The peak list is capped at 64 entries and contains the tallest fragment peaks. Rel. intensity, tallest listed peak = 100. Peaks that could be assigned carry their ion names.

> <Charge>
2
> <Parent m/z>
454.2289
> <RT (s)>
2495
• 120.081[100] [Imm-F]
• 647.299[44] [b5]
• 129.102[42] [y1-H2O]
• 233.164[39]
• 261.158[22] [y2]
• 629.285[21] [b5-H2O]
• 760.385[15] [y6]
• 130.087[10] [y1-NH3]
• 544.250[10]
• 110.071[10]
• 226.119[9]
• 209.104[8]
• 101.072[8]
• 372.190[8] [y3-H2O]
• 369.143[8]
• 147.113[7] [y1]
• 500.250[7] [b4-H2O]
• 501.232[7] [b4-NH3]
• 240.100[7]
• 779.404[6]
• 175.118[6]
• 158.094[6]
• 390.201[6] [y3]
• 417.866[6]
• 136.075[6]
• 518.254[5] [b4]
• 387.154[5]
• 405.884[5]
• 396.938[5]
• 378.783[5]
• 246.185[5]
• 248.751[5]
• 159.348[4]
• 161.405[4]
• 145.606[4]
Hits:
  FVDK(fo)ENK 0.45
  (fo)-FVDKENK 0.30

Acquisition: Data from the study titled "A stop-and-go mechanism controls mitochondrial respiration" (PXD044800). Sample: Saccharomyces cerevisiae. Recorded for this sample: material: mitochondria. Proteolysis: trypsin. The instrument used was Orbitrap Exploris 480.